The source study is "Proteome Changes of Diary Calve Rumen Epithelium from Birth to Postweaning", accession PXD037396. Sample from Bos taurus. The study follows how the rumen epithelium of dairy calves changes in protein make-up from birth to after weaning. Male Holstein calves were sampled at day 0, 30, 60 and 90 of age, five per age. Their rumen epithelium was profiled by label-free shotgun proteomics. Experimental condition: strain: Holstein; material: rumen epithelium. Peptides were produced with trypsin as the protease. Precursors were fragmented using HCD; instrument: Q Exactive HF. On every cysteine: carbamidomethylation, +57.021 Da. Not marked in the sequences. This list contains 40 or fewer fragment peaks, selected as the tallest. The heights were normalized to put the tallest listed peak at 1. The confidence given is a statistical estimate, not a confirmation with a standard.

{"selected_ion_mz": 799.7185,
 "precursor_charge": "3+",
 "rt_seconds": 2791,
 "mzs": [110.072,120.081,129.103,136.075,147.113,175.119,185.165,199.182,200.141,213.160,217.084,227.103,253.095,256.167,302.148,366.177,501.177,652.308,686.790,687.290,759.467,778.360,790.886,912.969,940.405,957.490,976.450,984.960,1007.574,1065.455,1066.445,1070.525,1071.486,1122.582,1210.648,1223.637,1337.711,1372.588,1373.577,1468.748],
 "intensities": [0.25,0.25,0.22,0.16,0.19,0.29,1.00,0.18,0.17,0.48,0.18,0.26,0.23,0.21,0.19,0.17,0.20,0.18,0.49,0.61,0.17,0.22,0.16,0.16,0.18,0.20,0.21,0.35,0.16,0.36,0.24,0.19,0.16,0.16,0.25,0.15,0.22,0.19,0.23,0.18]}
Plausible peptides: {"IVDTPCNEMNTDTFLEEIKK": 0.90}
Theoretical neutral mass: 2396.1240 Da
Protein match: Probable aminopeptidase NPEPL1 (NPEPL1, A0AAF6DME4)
Residues: 184-203
Neutral mass: 2396.134 Da
Annotation: 120.08 F immonium, 129.10 y1-H2O, 147.11 y1, 185.17 a2, 213.16 b2, 501.18 int(PCNE), 759.47 y6, 790.89 y13-NH3 2+, 976.45 y16-NH3 2+, 984.96 y16 2+, 1007.57 y8, 1122.58 y9, 1223.64 y10, 1337.71 y11, 1468.75 y12